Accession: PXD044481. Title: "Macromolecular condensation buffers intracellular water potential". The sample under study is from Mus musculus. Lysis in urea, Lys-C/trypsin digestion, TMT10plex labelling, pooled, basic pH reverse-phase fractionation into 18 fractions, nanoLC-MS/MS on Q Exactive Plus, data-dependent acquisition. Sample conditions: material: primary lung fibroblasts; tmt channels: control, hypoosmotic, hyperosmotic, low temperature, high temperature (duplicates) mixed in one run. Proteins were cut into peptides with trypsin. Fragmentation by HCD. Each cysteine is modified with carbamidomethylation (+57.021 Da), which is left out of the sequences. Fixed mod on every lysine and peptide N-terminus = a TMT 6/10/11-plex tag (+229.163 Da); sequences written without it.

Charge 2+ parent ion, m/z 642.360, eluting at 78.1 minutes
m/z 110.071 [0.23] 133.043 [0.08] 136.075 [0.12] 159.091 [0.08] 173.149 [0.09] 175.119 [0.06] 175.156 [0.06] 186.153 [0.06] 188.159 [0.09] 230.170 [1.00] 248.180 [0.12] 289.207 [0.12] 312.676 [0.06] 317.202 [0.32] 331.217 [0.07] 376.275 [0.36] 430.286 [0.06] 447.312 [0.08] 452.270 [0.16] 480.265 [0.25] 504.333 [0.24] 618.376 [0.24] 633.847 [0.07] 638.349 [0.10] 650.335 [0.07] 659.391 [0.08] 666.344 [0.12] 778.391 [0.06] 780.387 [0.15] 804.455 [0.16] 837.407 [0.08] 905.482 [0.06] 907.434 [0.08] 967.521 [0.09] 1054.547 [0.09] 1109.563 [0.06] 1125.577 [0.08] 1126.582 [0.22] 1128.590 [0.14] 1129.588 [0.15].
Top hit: SYWNGAK (0.99)
Modified residues: only the fixed ones; Calculated monoisotopic mass: 1282.7076 Da; Matched intensity: 65%; Backbone bonds with an ion: 6 of 6; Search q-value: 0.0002; Protein's organism: Mus musculus
What each peak is: 376.275 (y1) | 447.312 (y2) | 504.333 (y3) | 618.376 (y4) | 804.455 (y5) | 967.521 (y6) | 317.202 (b1) | 480.265 (b2) | 666.344 (b3) | 780.387 (b4) | 837.407 (b5) | 430.286 (y2-NH3) | 289.207 (a1) | 452.270 (a2) | 638.349 (a3) | 633.847 (prec-NH3++) | 136.075 (imm Y) | 159.091 (imm W) | 230.170 (cleaved tag)